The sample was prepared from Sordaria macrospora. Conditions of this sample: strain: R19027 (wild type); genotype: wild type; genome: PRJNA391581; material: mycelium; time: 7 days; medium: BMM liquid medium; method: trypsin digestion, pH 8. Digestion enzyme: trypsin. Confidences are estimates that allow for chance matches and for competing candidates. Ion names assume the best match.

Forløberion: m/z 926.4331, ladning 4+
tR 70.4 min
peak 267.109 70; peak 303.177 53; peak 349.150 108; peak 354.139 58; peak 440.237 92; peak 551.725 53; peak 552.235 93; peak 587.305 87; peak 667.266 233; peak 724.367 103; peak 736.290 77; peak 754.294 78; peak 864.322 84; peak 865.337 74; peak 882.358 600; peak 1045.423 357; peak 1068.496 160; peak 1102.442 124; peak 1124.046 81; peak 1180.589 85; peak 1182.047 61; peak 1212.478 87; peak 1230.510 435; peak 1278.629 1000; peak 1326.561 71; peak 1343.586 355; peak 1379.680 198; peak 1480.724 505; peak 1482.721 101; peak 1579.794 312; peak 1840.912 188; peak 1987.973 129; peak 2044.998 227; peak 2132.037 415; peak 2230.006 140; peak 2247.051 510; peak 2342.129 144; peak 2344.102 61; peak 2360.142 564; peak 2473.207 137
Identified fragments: 303.18 is y2, 440.24 is y3, 587.31 is y4, 724.37 is y5, 1068.50 is y8, 1278.63 is y10, 1379.68 is y11, 1480.72 is y12, 1579.79 is y13, 1840.91 is y15, 1987.97 is y16, 2045.00 is y17, 2132.04 is y18, 2247.05 is y19, 2360.14 is y20, 2473.21 is y21, 267.11 is b2, 354.14 is b3, 552.24 is b5, 667.27 is b6, 754.29 is b7, 882.36 is b8, 1045.42 is b9, 1102.44 is b10, 551.73 is b10 2+, 1230.51 is b11, 1343.59 is b12, 2230.01 is y19-NH3, 2342.13 is y20-H2O, 736.29 is b7-H2O, 865.34 is b8-NH3, 1212.48 is b11-H2O, 1326.56 is b12-NH3, 349.15 is internal QYG
Putative peptide: HESPTDSQYGQILDSGFNFVTTPITNEHFHQR, 99%
Modified residues: none
Elemental formula: C163H236N46O54
Intensity explained: 94%
Source protein: Protein arginine N-methyltransferase (SMACR_02353, A0A8S8ZTB2)
Location: 30-61
Observed mass: 3701.703 Da
Residues the ladder does not order: H1-E2, P4-T5, N18-F19, P23-I24, T25-E27, Q31-R32